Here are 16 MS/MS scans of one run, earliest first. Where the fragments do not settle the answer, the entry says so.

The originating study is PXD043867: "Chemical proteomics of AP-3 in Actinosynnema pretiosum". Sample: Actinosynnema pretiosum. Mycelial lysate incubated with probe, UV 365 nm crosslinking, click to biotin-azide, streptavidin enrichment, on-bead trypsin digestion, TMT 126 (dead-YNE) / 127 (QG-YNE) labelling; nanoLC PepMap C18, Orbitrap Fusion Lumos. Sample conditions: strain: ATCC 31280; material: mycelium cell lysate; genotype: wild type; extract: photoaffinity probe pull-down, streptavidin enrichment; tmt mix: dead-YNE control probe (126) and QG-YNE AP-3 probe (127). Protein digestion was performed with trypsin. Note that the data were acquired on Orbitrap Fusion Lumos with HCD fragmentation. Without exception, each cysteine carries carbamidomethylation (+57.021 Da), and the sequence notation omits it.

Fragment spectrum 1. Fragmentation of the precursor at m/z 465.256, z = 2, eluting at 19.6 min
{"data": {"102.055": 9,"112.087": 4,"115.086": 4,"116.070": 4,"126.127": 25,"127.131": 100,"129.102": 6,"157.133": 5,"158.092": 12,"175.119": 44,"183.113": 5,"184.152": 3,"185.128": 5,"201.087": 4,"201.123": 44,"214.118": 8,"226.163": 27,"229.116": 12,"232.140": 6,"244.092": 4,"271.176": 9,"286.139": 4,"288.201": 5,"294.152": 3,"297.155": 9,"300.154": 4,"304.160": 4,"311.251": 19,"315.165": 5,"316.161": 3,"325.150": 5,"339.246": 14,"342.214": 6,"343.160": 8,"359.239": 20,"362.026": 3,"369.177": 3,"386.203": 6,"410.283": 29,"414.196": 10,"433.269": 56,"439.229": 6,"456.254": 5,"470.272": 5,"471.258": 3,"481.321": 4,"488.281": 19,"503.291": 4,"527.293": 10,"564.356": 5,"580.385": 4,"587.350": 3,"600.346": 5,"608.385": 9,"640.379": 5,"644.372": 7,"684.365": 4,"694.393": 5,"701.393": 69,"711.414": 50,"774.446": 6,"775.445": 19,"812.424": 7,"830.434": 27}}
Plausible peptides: {"VEGGVEAIR": 0.99}
Modified residues: none
Backbone bonds with an ion: 8 of 8
Peak assignments:
mz,ion
701.393,y7
175.119,y1
201.123,a2
830.434,y8
359.239,y3
488.281,y4
229.116,b2
158.092,y1-NH3
271.176,y2-NH3
102.055,imm E
214.118,internal GGV
343.160,b4
812.424,y8-H2O
644.372,y6
342.214,y3-NH3
325.150,b4-H2O
456.254,precursor-H2O^2+
288.201,y2
315.165,a4
470.272,y4-H2O
112.087,imm R-NH3
244.092,internal EGG
684.365,y7-NH3
300.154,internal VEA
286.139,b3
587.350,y5
471.258,y4-NH3

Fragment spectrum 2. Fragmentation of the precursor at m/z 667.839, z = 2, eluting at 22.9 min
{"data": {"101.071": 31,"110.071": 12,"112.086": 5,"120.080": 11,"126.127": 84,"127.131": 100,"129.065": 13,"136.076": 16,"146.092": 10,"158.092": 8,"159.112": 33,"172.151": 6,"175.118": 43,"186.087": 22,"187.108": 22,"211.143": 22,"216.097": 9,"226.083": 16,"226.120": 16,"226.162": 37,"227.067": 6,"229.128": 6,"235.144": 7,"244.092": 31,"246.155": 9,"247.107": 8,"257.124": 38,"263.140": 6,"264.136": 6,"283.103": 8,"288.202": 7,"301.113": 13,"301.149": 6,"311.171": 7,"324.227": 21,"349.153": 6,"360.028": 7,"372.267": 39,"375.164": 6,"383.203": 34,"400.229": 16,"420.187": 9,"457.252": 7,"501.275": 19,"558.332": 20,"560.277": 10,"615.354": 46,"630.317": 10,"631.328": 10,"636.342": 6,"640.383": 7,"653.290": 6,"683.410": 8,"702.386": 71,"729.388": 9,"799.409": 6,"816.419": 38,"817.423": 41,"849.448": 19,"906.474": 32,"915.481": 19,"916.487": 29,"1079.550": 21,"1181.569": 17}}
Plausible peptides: {"AGQYVSVETPQR": 0.99}
Modified residues: none
Backbone bonds with an ion: 9 of 11
Peak assignments:
mz,ion
175.118,y1
816.419,y7
257.124,b3
383.203,y3-NH3
101.071,a2
915.481,y8
501.275,y4
136.076,imm Y
400.229,y3
129.065,b2
630.317,y5
729.388,y6
420.187,b4
158.092,y1-NH3
229.128,a3
349.153,internal GQY
112.086,imm R-NH3

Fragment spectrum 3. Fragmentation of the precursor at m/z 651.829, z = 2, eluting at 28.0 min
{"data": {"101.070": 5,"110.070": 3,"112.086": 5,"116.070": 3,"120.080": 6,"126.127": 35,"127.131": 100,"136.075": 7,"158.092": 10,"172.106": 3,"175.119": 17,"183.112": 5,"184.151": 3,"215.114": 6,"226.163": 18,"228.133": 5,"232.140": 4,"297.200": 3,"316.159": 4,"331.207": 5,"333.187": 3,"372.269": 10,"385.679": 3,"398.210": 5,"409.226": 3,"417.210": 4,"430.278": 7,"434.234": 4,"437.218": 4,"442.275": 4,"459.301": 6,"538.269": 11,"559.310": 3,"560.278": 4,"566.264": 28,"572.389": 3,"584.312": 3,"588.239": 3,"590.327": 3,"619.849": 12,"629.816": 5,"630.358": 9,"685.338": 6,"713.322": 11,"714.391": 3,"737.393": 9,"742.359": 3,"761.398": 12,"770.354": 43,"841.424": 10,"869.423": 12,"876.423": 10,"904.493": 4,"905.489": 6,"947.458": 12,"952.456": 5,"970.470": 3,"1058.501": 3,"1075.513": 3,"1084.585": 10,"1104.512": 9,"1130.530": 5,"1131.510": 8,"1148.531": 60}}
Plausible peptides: {"LNQADMAEVGVR": 0.98}
Modified residues: none
Backbone bonds with an ion: 9 of 11
Peak assignments:
mz,ion
175.119,y1
761.398,y7
947.458,y9
538.269,y10^2+
876.423,y8
158.092,y1-NH3
630.358,y6
430.278,y4
228.133,b2
331.207,y3
101.070,imm Q
112.086,imm R-NH3
409.226,b4-H2O
1058.501,y10-NH3
1075.513,y10
559.310,y5

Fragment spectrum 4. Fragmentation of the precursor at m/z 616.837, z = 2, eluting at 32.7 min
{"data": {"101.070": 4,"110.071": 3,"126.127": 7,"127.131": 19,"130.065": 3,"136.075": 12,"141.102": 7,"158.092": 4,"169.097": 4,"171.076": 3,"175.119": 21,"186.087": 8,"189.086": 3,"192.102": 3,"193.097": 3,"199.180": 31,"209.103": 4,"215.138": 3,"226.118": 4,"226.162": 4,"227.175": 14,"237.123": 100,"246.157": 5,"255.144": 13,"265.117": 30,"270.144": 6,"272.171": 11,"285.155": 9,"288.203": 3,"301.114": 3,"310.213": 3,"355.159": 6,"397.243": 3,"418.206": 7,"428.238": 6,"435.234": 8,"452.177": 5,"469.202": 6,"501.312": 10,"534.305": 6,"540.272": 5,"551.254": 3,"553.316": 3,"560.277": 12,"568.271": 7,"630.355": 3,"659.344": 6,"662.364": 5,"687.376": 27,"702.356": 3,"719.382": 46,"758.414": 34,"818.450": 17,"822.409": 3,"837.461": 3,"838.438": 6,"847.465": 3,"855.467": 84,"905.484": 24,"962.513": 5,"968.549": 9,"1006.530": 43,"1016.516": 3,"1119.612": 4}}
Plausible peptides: {"TYLPAGENVLR": 0.98}
Modified residues: none
Backbone bonds with an ion: 8 of 10
Peak assignments:
mz,ion
237.123,a2
855.467,y8
758.414,y7
265.117,b2
687.376,y6
175.119,y1
136.075,imm Y
501.312,y4
968.549,y9
568.271,internal PAGENV
141.102,internal PA-CO
355.159,internal PAGE
838.438,y8-NH3
428.238,y8^2+
469.202,internal PAGEN
226.118,internal PAG
169.097,internal PA
158.092,y1-NH3
837.461,y8-H2O
301.114,internal GEN
630.355,y5
288.203,y2

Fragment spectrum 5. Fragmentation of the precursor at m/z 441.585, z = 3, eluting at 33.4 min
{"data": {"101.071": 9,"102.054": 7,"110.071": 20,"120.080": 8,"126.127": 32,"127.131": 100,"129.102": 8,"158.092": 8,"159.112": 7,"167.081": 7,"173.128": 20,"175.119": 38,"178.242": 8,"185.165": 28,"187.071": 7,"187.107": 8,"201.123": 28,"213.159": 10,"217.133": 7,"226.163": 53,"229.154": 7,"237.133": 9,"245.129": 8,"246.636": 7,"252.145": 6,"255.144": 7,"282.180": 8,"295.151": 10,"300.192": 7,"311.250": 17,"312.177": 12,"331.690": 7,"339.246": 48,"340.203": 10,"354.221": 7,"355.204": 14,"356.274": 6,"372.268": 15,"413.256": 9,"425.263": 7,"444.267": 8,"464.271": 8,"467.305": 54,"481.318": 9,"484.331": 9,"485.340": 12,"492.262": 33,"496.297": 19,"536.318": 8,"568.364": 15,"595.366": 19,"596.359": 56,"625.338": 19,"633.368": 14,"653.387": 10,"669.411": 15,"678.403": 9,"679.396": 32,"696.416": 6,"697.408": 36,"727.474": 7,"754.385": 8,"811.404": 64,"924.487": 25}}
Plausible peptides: {"VSLVIGEEALHR": 0.99}
Modified residues: none
Backbone bonds with an ion: 10 of 11
Peak assignments:
mz,ion
811.404,y7
175.119,y1
924.487,y8
110.071,imm H
496.297,y4
625.338,y5
312.177,y2
295.151,y2-NH3
282.180,b3-H2O
187.107,b2
158.092,y1-NH3
754.385,y6
425.263,y3
300.192,b3
159.112,a2
102.054,imm E

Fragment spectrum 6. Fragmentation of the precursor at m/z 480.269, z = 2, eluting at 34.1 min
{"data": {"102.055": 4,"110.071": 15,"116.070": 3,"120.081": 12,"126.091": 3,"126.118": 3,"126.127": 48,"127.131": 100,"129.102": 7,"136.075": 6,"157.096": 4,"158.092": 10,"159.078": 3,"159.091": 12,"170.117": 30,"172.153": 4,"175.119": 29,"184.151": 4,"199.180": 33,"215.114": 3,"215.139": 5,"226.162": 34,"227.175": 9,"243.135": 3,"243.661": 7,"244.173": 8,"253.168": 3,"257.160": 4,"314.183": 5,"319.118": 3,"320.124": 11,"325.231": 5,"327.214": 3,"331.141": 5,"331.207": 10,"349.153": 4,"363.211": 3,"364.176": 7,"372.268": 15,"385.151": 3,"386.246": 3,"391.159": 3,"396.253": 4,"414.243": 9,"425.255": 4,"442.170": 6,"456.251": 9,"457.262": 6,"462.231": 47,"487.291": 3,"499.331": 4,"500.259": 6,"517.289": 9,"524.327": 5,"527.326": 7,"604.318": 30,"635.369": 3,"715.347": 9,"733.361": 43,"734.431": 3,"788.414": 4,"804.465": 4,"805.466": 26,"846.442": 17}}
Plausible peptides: {"LLESWGVR": 0.95}
Modified residues: none
Backbone bonds with an ion: 6 of 7
Peak assignments:
mz,ion
733.361,y6
199.180,a2
604.318,y5
175.119,y1
846.442,y7
159.091,imm W
158.092,y1-NH3
331.207,y3
517.289,y4
715.347,y6-H2O
227.175,b2
500.259,y4-NH3
314.183,y3-NH3
331.141,internal SWG
257.160,y2-NH3
102.055,imm E

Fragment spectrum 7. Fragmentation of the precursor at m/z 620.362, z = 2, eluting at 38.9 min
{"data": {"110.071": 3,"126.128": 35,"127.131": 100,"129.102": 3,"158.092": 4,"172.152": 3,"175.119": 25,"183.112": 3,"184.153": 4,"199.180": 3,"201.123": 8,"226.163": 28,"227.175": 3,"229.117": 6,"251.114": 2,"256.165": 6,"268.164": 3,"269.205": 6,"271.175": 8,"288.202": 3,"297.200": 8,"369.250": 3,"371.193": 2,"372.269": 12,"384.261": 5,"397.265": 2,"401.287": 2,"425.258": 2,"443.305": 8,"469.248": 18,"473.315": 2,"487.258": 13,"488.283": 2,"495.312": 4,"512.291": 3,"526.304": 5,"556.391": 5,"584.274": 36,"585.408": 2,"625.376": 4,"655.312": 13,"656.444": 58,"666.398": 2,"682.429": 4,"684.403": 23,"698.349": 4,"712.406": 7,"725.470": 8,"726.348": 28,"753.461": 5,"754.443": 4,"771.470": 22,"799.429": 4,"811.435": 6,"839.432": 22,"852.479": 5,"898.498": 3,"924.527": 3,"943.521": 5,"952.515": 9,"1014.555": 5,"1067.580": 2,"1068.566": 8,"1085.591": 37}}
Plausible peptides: no confident match

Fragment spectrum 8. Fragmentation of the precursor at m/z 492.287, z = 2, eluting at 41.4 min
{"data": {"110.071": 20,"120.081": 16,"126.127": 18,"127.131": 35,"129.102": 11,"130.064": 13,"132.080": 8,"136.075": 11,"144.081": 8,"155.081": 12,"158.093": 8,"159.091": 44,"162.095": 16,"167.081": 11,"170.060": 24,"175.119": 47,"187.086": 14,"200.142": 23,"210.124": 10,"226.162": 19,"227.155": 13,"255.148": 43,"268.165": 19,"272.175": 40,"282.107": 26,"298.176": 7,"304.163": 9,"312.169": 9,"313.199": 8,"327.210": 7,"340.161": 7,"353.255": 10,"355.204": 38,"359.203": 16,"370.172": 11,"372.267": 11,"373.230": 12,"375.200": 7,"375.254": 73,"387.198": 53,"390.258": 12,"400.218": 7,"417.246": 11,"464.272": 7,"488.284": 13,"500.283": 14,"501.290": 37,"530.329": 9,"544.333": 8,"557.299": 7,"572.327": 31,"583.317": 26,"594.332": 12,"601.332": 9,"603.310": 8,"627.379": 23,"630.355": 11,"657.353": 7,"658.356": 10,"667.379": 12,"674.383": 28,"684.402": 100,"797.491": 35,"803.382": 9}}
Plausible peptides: {"WLGPLLER": 0.99}
Modified residues: none
Backbone bonds with an ion: 7 of 7
Peak assignments:
mz,ion
684.402,y6
175.119,y1
159.091,imm W
272.175,a2
797.491,y7
627.379,y5
268.165,internal LGP
667.379,y6-NH3
417.246,y3
530.329,y4
304.163,y2
158.093,y1-NH3
400.218,y3-NH3

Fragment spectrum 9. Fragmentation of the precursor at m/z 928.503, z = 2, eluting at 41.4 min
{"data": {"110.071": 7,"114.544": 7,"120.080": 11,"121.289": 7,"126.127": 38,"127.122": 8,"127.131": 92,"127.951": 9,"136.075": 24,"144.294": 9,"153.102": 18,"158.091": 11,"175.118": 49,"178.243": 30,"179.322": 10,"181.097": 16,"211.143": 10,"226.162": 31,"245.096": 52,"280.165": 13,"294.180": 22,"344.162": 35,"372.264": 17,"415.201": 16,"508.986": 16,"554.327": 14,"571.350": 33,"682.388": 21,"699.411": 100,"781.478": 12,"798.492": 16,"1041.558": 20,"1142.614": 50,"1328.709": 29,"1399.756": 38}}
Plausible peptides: {"LPM[Oxidation]VASVTNLDQPSLVR": 0.99}
Modified residues: oxidation on M3
Backbone bonds with an ion: 8 of 16
Peak assignments:
mz,ion
699.411,y6
245.096,internal PM[Oxidation]
1142.614,y10
175.118,y1
1399.756,y13
344.162,internal PM[Oxidation]V
571.350,y5
1328.709,y12
294.180,b3-CH4SO
682.388,y6-NH3
1041.558,y9
415.201,internal PM[Oxidation]VA
554.327,y5-NH3
158.091,y1-NH3
211.143,b2

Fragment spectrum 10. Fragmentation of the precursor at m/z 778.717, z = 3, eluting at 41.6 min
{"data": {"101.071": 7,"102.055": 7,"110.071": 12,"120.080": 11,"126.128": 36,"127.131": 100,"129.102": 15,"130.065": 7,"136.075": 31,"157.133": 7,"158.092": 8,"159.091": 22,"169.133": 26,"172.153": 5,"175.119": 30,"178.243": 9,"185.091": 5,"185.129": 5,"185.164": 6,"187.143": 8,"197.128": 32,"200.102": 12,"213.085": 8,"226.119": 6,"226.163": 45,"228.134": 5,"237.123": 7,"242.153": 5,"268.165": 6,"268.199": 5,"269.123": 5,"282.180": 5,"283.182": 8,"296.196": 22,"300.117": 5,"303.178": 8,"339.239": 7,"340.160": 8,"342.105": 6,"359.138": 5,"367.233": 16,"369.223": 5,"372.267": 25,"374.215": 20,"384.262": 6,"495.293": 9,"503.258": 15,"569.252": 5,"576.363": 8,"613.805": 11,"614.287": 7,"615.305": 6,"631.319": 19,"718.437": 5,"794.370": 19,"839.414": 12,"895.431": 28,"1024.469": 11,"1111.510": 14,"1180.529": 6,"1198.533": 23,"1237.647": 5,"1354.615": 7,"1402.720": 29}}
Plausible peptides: {"IAPVVAQWDGVSSETYQEAQR": 0.99}
Modified residues: none
Backbone bonds with an ion: 13 of 20
Peak assignments:
mz,ion
136.075,imm Y
175.119,y1
895.431,y7
1198.533,y10
159.091,imm W
296.196,internal PVV
374.215,y3
631.319,y5
794.370,y6
367.233,internal APVV
503.258,y4
1111.510,y9
1024.469,y8
495.293,internal PVVAQ
303.178,y2
158.092,y1-NH3
614.287,y5-NH3
102.055,imm E
1354.615,y12
101.071,imm Q
157.133,a2
1180.529,y10-H2O
268.165,internal APV
282.180,b3
185.129,b2
359.138,internal WDG

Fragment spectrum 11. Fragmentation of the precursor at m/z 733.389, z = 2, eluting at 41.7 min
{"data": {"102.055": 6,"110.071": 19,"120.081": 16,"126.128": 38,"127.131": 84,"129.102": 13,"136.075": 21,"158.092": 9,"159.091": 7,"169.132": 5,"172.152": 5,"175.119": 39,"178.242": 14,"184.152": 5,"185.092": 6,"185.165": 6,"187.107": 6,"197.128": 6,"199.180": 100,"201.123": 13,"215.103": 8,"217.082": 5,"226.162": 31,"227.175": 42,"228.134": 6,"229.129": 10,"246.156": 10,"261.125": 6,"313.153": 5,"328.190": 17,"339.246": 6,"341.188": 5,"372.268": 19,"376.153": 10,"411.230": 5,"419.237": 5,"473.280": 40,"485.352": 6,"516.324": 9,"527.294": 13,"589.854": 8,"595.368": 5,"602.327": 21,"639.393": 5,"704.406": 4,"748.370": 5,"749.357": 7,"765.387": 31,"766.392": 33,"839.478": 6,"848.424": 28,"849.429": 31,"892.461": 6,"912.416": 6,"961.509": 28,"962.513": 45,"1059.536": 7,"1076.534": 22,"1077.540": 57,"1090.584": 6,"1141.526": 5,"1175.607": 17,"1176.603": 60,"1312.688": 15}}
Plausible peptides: {"LIVDLM[Oxidation]YEGGIAR": 0.90}
Modified residues: oxidation on M6
Backbone bonds with an ion: 7 of 12
Peak assignments:
mz,ion
199.180,a2
227.175,b2
473.280,y5
175.119,y1
765.387,y7
848.424,y8-CH4SO
961.509,y9-CH4SO
1076.534,y10-CH4SO
602.327,y6
136.075,imm Y
1175.607,y11-CH4SO
229.129,y2-NH3
376.153,internal DLM[Oxidation]
246.156,y2
158.092,y1-NH3
102.055,imm E
228.134,internal GGI
912.416,y8

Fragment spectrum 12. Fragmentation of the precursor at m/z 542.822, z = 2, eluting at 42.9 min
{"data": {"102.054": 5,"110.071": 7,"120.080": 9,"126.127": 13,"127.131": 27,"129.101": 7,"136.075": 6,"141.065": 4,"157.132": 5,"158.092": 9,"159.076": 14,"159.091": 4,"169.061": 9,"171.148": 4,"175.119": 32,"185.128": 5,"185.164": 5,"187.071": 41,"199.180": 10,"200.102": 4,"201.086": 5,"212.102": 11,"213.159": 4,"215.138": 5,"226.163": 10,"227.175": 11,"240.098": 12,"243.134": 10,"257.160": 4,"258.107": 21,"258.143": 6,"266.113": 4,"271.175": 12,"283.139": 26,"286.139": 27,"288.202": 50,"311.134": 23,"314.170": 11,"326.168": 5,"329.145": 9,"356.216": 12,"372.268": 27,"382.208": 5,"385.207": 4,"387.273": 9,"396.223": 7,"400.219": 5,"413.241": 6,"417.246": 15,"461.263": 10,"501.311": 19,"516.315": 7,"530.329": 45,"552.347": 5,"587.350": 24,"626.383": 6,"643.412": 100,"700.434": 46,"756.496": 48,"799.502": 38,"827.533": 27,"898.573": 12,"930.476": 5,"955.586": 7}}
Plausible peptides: {"EGAAILLELR": 0.99}
Modified residues: none
Backbone bonds with an ion: 9 of 9
Peak assignments:
mz,ion
643.412,y5
288.202,y2
756.496,y6
530.329,y4
187.071,b2
175.119,y1
827.533,y7
311.134,b4-H2O
258.107,b3
417.246,y3
159.076,a2
240.098,b3-H2O
356.216,internal LLE
898.573,y8
271.175,y2-NH3
227.175,internal IL
243.134,internal LE
199.180,internal IL-CO
158.092,y1-NH3
169.061,b2-H2O
329.145,b4
955.586,y9
626.383,y5-NH3
157.132,internal AI-CO
102.054,a1
185.128,internal AI
215.138,internal LE-CO
400.219,y3-NH3
200.102,internal GAA

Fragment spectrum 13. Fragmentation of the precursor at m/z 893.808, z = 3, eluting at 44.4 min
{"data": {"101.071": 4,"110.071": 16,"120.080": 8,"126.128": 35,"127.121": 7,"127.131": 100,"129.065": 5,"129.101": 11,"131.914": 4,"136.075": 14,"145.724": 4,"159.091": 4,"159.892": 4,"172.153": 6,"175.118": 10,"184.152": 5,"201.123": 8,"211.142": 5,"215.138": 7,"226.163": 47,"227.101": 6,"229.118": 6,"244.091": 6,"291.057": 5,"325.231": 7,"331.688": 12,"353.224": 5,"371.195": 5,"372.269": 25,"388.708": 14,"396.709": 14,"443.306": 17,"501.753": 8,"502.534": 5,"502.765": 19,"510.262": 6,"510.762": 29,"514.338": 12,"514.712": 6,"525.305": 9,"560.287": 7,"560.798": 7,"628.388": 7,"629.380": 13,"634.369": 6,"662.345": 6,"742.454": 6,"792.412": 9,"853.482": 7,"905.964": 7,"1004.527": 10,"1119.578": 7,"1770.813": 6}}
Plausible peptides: no confident match

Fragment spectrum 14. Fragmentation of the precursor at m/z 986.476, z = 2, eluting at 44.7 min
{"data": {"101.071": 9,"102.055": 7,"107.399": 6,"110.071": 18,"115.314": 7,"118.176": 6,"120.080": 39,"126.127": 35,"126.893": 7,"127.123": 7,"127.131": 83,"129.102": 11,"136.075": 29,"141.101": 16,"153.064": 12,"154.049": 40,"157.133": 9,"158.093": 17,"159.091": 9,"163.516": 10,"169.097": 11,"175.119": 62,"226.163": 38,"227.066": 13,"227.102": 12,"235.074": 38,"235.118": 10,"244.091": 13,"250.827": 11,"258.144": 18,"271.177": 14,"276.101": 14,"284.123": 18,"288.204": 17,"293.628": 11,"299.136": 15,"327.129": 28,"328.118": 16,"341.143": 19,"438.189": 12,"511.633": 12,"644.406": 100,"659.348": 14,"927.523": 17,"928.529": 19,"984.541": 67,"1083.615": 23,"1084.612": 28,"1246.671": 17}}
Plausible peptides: {"SM[Oxidation]QDTFYVGPADSGLVLR": 0.90}
Modified residues: oxidation on M2
Backbone bonds with an ion: 8 of 17
Peak assignments:
mz,ion
644.406,y6
984.541,y10
175.119,y1
120.080,imm F
235.074,b2
136.075,imm Y
1084.612,y11 isotope
1083.615,y11
341.143,internal GPAD
928.529,y9 isotope
284.123,internal PAD
258.144,internal SGL
288.204,y2
158.093,y1-NH3
927.523,y9
1246.671,y12
141.101,internal PA-CO
299.136,b3-CH4SO
271.177,y2-NH3
276.101,internal M[Oxidation]Q
244.091,internal QD
169.097,internal PA
101.071,imm Q

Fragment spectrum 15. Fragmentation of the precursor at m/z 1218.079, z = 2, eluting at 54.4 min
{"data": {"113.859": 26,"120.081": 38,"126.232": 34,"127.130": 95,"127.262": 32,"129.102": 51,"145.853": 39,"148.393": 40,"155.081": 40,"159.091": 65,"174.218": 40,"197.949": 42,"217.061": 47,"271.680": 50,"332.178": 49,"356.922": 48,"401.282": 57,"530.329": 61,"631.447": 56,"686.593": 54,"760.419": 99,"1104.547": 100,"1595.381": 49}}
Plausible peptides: {"FAGVDAWPVCLDTQDTEEIIR": 0.60}
Peak assignments:
mz,ion
1104.547,y9
760.419,y6
159.091,imm W
530.329,y4
401.282,y3
120.081,imm F

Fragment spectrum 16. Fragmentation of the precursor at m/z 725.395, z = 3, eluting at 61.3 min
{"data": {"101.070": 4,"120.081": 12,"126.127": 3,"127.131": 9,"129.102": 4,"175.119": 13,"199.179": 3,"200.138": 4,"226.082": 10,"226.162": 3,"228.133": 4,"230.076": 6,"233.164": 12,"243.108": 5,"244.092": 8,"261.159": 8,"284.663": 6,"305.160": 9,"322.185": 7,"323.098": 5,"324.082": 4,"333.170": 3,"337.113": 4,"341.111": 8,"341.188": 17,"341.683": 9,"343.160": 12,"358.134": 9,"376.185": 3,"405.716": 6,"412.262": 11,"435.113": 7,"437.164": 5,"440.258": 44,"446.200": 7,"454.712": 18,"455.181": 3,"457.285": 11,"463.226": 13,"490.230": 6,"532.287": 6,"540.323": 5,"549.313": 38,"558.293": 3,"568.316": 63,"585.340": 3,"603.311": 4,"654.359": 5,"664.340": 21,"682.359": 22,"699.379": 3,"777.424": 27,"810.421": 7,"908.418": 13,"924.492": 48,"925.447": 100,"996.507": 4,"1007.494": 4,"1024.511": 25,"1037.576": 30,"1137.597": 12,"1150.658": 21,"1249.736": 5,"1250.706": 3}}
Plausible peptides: none found